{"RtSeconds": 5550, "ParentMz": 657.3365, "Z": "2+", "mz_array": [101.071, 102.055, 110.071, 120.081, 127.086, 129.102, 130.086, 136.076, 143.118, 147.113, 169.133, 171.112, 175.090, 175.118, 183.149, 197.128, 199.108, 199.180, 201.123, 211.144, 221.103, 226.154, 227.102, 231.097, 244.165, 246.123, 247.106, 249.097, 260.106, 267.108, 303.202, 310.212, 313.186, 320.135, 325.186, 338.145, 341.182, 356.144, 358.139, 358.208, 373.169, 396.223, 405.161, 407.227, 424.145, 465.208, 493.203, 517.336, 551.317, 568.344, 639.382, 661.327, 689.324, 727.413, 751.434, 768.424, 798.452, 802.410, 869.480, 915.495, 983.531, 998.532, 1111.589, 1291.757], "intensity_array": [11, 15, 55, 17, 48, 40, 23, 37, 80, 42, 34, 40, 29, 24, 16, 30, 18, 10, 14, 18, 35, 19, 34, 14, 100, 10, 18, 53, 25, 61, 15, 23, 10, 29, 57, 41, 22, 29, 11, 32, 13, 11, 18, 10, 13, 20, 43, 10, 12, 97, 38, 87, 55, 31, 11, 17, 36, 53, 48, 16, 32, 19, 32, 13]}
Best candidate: AMGANAAYIYIR, 90%
Mods: none | Molecular formula: C59H92N16O16S | Theoretical neutral mass: 1312.6598 Da | Mass error: -1.0 ppm | Matched intensity: 15% | Cleavages seen: 7 of 11 | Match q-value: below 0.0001 | Protein match: NADH dehydrogenase [ubiquinone] flavoprotein 1, mitochondrial (A0A3Q0KC95) | Organism: Schistosoma mansoni | Measured neutral mass: 1312.658 Da | Residues the ladder does not order: A1-M2, Y8-I11
Peak annotations:
  136.076 Imm-Y
  175.090 a2
  175.118 y1
  260.106 b3
  727.413 y5
  798.452 y6
  869.480 y7
  983.531 y8
  1111.589 y10

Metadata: Sample source (organism): Schistosoma mansoni. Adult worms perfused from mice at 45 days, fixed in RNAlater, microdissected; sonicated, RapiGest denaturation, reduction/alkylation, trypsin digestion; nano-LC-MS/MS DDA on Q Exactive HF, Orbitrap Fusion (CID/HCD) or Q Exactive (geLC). Recorded for this sample: material: male head; time: adult, 45 days after mouse infection; sex: male. The sample was digested using trypsin.